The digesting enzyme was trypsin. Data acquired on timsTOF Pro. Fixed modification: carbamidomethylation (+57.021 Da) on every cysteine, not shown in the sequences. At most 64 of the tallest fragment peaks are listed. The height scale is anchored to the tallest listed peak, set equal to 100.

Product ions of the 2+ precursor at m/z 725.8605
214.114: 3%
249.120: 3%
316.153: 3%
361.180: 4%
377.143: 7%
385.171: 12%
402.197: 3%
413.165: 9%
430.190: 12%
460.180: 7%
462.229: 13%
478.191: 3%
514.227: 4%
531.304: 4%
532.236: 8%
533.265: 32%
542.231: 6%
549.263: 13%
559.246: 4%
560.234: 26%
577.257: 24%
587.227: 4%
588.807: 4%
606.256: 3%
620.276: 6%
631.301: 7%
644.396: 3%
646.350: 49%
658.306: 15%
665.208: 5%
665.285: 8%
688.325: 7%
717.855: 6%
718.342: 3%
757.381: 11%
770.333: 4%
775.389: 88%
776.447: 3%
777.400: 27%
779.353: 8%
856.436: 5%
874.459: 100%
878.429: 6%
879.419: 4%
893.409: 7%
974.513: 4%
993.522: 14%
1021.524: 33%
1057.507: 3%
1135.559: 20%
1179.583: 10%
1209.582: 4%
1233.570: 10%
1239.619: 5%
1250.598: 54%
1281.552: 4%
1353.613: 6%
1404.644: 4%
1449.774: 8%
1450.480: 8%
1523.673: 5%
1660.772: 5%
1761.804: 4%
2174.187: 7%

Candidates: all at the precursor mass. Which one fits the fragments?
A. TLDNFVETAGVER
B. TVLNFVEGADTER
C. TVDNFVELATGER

The answer is C. Matched b and y ion counts: 0 for A, 1 for B and 12 for C.

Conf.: 0.99
Marked peaks: y8 at 874.459, y7 at 775.389, y11 at 1250.598, y6 at 646.350, y9 at 1021.524, y5 at 533.265, b5-NH3 at 560.234, b5 at 577.257, y10 at 1135.559, b6-H2O at 658.306, y4 at 462.229, a5 at 549.263, b4 at 430.190, y7-H2O at 757.381, y11-NH3 at 1233.570, b4-NH3 at 413.165, internal-DNF at 377.143, y8-H2O at 856.436, y3 at 361.180, b5-H2O at 559.246, a4 at 402.197, b3 at 316.153